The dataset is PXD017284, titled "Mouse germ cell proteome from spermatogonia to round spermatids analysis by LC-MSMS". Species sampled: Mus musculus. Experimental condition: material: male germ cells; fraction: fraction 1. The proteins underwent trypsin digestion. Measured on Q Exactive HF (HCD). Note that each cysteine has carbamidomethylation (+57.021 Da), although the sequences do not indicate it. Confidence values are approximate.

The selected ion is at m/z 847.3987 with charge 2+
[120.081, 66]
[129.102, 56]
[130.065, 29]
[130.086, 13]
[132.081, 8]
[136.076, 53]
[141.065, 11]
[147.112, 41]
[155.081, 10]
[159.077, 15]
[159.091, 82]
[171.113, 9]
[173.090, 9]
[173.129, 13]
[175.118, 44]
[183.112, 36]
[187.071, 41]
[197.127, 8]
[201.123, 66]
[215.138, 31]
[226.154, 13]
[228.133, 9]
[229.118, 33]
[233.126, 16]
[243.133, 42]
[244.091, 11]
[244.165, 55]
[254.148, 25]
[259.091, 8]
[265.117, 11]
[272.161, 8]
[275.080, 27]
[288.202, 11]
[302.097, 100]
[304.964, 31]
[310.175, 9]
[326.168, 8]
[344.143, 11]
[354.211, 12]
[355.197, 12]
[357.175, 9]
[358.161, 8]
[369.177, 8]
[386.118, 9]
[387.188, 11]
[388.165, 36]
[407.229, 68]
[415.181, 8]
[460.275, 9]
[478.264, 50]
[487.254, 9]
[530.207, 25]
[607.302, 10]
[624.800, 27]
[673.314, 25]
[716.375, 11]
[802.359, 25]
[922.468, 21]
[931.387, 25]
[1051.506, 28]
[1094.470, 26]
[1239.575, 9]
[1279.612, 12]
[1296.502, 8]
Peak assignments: y1 +K at 147.11; y2 +Y at 310.18; y3 +P at 407.23; y4 +A at 478.26; y5 +E at 607.30; y8 +AML at 922.47; y9 +E at 1051.51; y11 +DI at 1279.61; b2 +AD at 187.07; b3 +D at 302.10; b4 +I at 415.18; b5 +D at 530.21; y1-H2O at 129.10; y1-NH3 at 130.09; a2 at 159.08; a4 at 387.19; internal-DDI at 344.14; internal-DIE at 358.16; Y immonium at 136.08
Call: ADDIDIEAMLEAPYK - 99%
Precursor error: -5.2 ppm
Cleavages seen: 11 of 14
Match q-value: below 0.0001
Order not shown by the fragments: A1-D2, A8-L10